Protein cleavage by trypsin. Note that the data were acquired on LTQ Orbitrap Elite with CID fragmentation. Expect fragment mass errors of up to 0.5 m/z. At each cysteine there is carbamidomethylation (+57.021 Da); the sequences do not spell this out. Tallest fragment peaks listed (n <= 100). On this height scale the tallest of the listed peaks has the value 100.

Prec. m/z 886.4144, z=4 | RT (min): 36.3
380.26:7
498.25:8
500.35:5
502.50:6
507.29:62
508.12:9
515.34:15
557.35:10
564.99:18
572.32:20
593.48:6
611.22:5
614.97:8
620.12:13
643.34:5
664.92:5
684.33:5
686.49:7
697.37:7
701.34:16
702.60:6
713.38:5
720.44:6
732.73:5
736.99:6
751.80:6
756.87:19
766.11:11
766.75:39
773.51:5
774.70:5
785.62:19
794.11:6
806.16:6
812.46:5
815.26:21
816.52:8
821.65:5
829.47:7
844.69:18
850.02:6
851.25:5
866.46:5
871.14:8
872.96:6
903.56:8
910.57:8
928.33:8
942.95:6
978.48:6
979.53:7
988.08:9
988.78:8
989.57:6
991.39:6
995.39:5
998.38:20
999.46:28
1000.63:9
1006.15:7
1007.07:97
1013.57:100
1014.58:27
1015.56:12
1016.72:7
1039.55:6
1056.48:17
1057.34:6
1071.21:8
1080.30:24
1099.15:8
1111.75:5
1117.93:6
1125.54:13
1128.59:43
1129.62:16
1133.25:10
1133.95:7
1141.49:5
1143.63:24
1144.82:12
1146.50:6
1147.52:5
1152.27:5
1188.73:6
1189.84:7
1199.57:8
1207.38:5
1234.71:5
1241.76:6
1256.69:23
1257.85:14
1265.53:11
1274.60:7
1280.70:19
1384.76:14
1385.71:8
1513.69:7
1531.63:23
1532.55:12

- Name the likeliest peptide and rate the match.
  EVDPSTGELQSLQM(ox)PESEGPSSLDPSQEGPTGLK - 99%

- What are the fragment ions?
  y10++ (507.29), y5 (515.34), y11++ (564.99), y6 (572.32), b7 (686.49), y7 (701.34), y15++ (756.87), b14++ (766.75), y16++ (785.62), y8-NH3 (812.46), b8 (815.26), y8 (829.47), y17++ (850.02), b9-H2O (910.57), b9 (928.33), y10 (1013.57), y10 iso1 (1014.58), b10-NH3 (1039.55), b10 (1056.48), b10 iso1 (1057.34), y21++ (1080.30), b11-H2O (1125.54), y11 (1128.59), y11 iso1 (1129.62), b11 (1143.63), b11 iso1 (1144.82), y12 (1241.76), b12 (1256.69), b12 iso1 (1257.85), b24++ (1265.53), b13 (1384.76), b13 iso1 (1385.71), b14-H2O (1513.69), b14 (1531.63), b14 iso1 (1532.55)